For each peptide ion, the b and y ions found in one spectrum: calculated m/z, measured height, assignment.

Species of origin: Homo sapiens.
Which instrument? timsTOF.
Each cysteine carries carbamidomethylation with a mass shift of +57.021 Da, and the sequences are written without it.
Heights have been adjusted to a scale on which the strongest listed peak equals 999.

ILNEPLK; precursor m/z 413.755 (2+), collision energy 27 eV
• 260.197 , 320 [y2]
• 341.218 , 336 [b3]
• 357.250 , 999 [y3]
• 470.261 , 255 [b4]
• 486.292 , 320 [y4]
• 600.335 , 303 [y5]
• 713.419 , 344 [y6]

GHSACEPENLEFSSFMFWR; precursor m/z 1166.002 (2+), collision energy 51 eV
• 508.267 , 389 [y3]
• 513.187 , 846 [b5]
• 642.230 , 833 [b6]
• 960.440 , 319 [y7]
• 1107.508 , 999 [y8]

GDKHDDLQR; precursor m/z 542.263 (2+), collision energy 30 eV
• 416.262 , 788 [y3]
• 438.210 , 259 [b4]
• 531.289 , 451 [y4]
• 553.237 , 547 [b5]
• 646.315 , 605 [y5]
• 783.374 , 999 [y6]

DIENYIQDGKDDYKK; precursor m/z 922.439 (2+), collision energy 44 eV
• 275.208 , 666 [y2]
• 358.161 , 472 [b3]
• 438.271 , 768 [y3]
• 472.204 , 731 [b4]
• 553.298 , 518 [y4]
• 635.267 , 629 [b5]
• 748.351 , 851 [b6]
• 796.420 , 611 [y6]
• 853.441 , 999 [y7]
• 876.410 , 509 [b7]
• 968.468 , 333 [y8]
• 991.437 , 185 [b8]
• 1096.527 , 490 [y9]
• 1209.611 , 314 [y10]
• 1291.580 , 398 [b11]
• 1372.674 , 472 [y11]
• 1486.717 , 278 [y12]
• 1569.670 , 305 [b13]

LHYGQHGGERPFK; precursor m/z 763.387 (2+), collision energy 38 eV
• 251.150 , 999 [b2]
• 547.335 , 855 [y4]
• 733.399 , 868 [y6]
• 790.421 , 605 [y7]
• 793.374 , 683 [b7]
• 927.480 , 644 [y8]

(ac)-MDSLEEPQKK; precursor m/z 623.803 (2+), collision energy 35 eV
• 275.208 , 697 [y2]
• 289.085 , 573 [b2]
• 376.117 , 867 [b3]
• 489.201 , 457 [b4]
• 500.319 , 681 [y4]
• 629.362 , 325 [y5]
• 758.404 , 999 [y6]
• 871.488 , 279 [y7]
• 958.520 , 441 [y8]
• 1073.547 , 643 [y9]

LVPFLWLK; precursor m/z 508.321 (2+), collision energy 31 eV
• 213.160 , 355 [b2]
• 260.197 , 389 [y2]
• 446.276 , 533 [y3]
• 559.360 , 494 [y4]
• 706.429 , 999 [y5]
• 803.481 , 433 [y6]

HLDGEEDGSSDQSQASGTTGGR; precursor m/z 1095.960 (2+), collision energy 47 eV
• 232.140 , 999 [y2]
• 289.162 , 984 [y3]
• 366.177 , 459 [b3]
• 548.279 , 651 [y6]
• 552.241 , 96 [b5]
• 635.311 , 703 [y7]
• 681.284 , 215 [b6]
• 706.348 , 644 [y8]
• 796.311 , 474 [b7]
• 853.332 , 163 [b8]
• 1027.396 , 237 [b10]
• 1049.497 , 281 [y11]
• 1142.423 , 392 [b11]
• 1251.556 , 629 [y13]
• 1395.609 , 429 [y15]
• 1639.679 , 74 [y17]

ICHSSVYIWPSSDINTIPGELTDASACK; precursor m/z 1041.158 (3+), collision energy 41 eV
• 307.143 , 604 [y2]
• 465.213 , 452 [y4]
• 536.250 , 191 [y5]
• 574.766 , 999 [y11^2+]
• 622.300 , 643 [b10^2+]
• 631.308 , 496 [y12^2+]
• 651.277 , 840 [y6]
• 684.313 , 503 [b6]
• 738.854 , 516 [y14^2+]
• 752.324 , 535 [y7]
• 766.846 , 535 [b13^2+]
• 823.388 , 490 [b14^2+]
• 847.377 , 401 [b7]
• 865.408 , 350 [y8]
• 880.409 , 178 [b15^2+]
• 930.933 , 522 [b16^2+]
• 960.461 , 274 [b8]
• 987.475 , 420 [b17^2+]
• 988.467 , 598 [y19^2+]
• 1051.472 , 267 [y10]
• 1081.507 , 955 [y20^2+]
• 1138.049 , 452 [y21^2+]
• 1146.540 , 516 [b9]
• 1148.525 , 872 [y11]
• 1261.609 , 700 [y12]
• 1293.613 , 146 [b23^2+]

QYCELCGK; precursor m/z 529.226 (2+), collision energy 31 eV
• 204.134 , 898 [y2]
• 364.165 , 797 [y3]
• 452.160 , 323 [b3]
• 606.292 , 858 [y5]
• 766.322 , 999 [y6]
• 911.339 , 656 [b7]
• 929.386 , 404 [y7]

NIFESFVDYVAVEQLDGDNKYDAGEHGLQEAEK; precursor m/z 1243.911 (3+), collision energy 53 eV
• 347.193 , 312 [y3]
• 375.203 , 999 [b3]
• 504.245 , 500 [b4]
• 591.277 , 758 [b5]
• 723.828 , 705 [y13^2+]
• 738.346 , 330 [b6]
• 774.399 , 464 [y7]
• 837.414 , 428 [b7]
• 952.441 , 990 [b8]
• 1115.504 , 384 [b9]
• 1168.559 , 616 [y11]
• 1214.573 , 562 [b10]
• 1223.062 , 526 [y22^2+]
• 1258.580 , 589 [y23^2+]
• 1496.694 , 339 [y27^2+]
• 1613.744 , 598 [y29^2+]